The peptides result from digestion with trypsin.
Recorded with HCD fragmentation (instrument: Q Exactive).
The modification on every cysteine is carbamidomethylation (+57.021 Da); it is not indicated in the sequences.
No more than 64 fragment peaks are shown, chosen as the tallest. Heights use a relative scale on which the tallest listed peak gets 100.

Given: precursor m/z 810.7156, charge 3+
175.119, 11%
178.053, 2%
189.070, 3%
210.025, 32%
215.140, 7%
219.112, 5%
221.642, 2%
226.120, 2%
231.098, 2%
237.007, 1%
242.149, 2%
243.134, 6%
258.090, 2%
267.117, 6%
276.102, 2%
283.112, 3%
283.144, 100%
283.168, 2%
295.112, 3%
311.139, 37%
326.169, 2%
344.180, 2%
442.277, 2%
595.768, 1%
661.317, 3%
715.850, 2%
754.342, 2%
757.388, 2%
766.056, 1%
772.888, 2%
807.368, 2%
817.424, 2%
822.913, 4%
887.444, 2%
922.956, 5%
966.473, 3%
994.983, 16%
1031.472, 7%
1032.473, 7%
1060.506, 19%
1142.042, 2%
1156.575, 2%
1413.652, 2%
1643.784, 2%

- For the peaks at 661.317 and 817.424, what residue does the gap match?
  A residue mass of 156.101, that of arginine (R), matches the observed gap of 156.107.

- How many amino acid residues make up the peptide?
  19 residues.

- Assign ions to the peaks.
  175.119 = y(1), 661.317 = y(4), 817.424 = y(5), 1060.506 = y(7), 715.850 = y(10)^2, 822.913 = y(12)^2, 887.444 = y(13)^2, 922.956 = y(14)^2, 966.473 = y(15)^2, 994.983 = y(16)^2, 1142.042 = y(18)^2, 311.139 = b(2), 283.144 = a(2), 189.070 = internal MG, 215.140 = internal TI, 231.098 = internal ET, 242.149 = internal LQ, 258.090 = internal MGS-18, 267.117 = internal YM-28, 276.102 = internal MGS, 295.112 = internal YM, 326.169 = internal ETI-18, 344.180 = internal ETI

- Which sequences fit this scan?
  {"FYMGSAETILQENERHYWR": "very strong"}

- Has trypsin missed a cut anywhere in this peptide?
  1; cleavage was missed after R15.

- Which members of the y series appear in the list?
  y1, y4, y5, y7, y10, y12, y13, y14, y15, y16 and y18.

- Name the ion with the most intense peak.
  The ion at m/z 283.144 is a(2), corresponding to the first 2 residues (FY), charge 1+, minus CO.